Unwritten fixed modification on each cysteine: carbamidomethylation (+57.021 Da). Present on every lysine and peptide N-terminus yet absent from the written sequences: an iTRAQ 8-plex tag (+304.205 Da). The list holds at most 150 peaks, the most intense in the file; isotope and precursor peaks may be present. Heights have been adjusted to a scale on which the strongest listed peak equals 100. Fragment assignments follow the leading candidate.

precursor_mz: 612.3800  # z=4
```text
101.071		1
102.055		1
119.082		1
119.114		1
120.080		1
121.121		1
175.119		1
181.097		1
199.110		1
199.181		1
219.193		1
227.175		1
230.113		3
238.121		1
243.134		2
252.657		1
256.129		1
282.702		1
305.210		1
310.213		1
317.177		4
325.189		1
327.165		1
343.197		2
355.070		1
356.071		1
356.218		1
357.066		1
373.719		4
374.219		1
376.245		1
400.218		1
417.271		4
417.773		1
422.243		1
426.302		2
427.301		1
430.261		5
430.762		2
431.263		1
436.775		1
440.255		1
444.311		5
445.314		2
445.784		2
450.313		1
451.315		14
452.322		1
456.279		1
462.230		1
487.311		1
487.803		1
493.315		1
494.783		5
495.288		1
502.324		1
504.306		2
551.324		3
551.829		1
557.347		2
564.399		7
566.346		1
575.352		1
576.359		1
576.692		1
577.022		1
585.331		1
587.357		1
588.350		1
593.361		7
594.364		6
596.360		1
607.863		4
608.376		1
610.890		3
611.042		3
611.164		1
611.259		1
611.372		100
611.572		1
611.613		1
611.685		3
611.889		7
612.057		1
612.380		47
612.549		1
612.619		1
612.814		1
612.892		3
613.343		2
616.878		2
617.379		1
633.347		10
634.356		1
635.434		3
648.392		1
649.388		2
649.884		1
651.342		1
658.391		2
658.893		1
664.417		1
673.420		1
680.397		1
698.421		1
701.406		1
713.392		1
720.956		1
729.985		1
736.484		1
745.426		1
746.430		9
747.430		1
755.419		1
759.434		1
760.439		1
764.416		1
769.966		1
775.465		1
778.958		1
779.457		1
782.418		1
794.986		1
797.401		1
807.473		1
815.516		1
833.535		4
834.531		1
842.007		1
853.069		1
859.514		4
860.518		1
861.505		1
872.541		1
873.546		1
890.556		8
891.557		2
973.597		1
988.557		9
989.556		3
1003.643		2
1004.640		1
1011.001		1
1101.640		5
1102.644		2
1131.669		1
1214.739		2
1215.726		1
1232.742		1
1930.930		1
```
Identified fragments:
* 451.315 = y1
* 564.399 = y2
* 282.702 = y2 2+
* 635.434 = y3
* 736.484 = y4
* 833.535 = y5
* 417.271 = y5 2+
* 890.556 = y6
* 445.784 = y6 2+
* 1003.643 = y7
* 502.324 = y7 2+
* 1232.742 = y9
* 616.878 = y9 2+
* 673.420 = y10 2+
* 376.245 = b1
* 504.306 = b2
* 633.347 = b3
* 746.430 = b4
* 859.514 = b5
* 988.557 = b6
* 1101.640 = b7
* 872.541 = y6-H2O
* 436.775 = y6-H2O 2+
* 493.315 = y7-H2O 2+
* 557.347 = y8-H2O 2+
* 1215.726 = y9-NH3
* 664.417 = y10-H2O 2+
* 720.956 = y11-H2O 2+
* 607.863 = precursor-H2O 4+
* 199.181 = internal LL-CO
* 227.175 = internal LL
* 230.113 = internal TQ
* 243.134 = internal EL
* 256.129 = internal GPT
* 327.165 = internal GPTA
* 343.197 = internal ITQ
* 356.218 = internal ELL
* 400.218 = internal TQLG
* 456.279 = internal LITQ
* 101.071 = immonium Q
* 102.055 = immonium E
* 305.210 = cleaved tag
* 119.114 = tag reporter
* 121.121 = tag reporter
* 417.773 = y5 2+ 13C
* 452.322 = y1 13C
* 617.379 = y9 2+ 13C
* 634.356 = b3 13C
* 747.430 = b4 13C
* 834.531 = y5 13C
* 860.518 = b5 13C
* 873.546 = y6-H2O 13C
* 891.557 = y6 13C
* 989.556 = b6 13C
* 1004.640 = y7 13C
* 1102.644 = b7 13C
Suggested sequence: AQELLELITQLGPTAIK
Probability correct: 0.90
Modified residues: only the fixed ones; Molecular formula: C97[13C]14H192N26[15N]2O32; Calculated monoisotopic mass: 2445.4668 Da; Precursor error: +9.8 ppm; Cleavages seen: 15 of 16; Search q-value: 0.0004; Taxon: Phaeodactylum tricornutum; Neutral mass: 2445.491 Da; Stretches of unproven order: T9-Q10

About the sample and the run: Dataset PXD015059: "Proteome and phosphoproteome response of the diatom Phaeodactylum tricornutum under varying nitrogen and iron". Sampled organism(s): Phaeodactylum tricornutum. Conditions of this sample: material: cells. Proteolytic enzyme: trypsin. Measured on LTQ Orbitrap Velos.